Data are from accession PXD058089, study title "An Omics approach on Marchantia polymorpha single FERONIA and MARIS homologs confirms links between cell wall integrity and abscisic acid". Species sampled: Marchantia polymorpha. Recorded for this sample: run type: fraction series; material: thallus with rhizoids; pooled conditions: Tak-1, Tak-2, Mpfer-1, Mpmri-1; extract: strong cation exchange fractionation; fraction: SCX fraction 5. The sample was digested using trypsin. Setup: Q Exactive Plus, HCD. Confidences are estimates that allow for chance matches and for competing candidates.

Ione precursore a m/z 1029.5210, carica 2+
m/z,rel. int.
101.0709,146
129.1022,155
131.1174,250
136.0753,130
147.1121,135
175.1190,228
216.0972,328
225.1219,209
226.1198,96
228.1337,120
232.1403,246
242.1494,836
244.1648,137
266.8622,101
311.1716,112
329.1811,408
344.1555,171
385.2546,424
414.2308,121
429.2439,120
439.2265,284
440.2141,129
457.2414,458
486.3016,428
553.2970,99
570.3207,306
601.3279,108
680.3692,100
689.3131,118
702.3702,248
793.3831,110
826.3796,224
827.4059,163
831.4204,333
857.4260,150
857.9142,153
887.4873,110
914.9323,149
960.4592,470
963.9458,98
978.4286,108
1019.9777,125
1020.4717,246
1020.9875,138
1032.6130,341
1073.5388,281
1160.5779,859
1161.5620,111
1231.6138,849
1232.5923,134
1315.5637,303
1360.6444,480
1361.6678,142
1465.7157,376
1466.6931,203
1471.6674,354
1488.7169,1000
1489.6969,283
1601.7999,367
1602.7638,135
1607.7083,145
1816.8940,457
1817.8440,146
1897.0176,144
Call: IQSQIQEASLEETDTPLR [99%]
Mass error: -0.1 ppm | Explained intensity: 62% | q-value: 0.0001 | Protein: P-type Ca(2+) transporter (AXG93_2139s1060, A0A176WLQ4) | Protein positions: 237-254 | Organism: Marchantia polymorpha | Neutral mass: 2057.027 Da
What each peak is:
- y13, 1488.7169
- y10, 1160.5779
- y11, 1231.6138
- b2, 242.1494
- y12, 1360.6444
- y8, 960.4592
- b4, 457.2414
- y16, 1816.8940
- y4, 486.3016
- y3, 385.2546
- b3, 329.1811
- y14, 1601.7999
- y7, 831.4204
- int QS, 216.0972
- b5, 570.3207
- b4-H2O, 439.2265
- y9, 1073.5388
- y6, 702.3702
- y1, 175.1190
- b2-NH3, 225.1219
- int QSQ, 344.1555
- immonium Q, 101.0709
- b4-NH3, 440.2141
- a4, 429.2439
- b3-H2O, 311.1716
- y5, 601.3279
- b6-H2O, 680.3692
- b5-NH3, 553.2970